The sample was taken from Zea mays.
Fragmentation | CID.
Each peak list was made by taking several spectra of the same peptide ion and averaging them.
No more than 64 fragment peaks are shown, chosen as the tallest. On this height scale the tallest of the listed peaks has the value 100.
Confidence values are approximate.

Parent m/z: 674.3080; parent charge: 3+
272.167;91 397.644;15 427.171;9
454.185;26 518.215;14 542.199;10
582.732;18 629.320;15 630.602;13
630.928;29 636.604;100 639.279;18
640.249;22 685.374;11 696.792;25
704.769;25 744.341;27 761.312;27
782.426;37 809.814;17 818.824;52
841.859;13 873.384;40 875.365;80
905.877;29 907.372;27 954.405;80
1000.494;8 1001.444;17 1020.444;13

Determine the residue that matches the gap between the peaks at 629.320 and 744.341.
Here the gap is 115.021, a match for aspartate (D) with its residue mass of 115.027.

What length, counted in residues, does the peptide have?
It contains 17 residues.

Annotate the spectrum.
272.167 is y_2 +PR; 629.320 is y_5 +ELD; 744.341 is y_6 +D; 873.384 is y_7 +E; 1001.444 is y_8 +Q; 905.877 is y_15 2+; 954.405 is y_16 2+ +P; 636.604 is y_16 3+; 907.372 is b_8; 454.185 is b_8 2+; 1020.444 is b_9 +L; 639.279 is b_11 2+ +QE; 696.792 is b_12 2+ +D; 761.312 is b_13 2+ +E; 875.365 is b_15 2+ +LD; 427.171 is PEAE internal; 542.199 is PEAED internal

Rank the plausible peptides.
IPEAEDHDLQEDELDPR 99%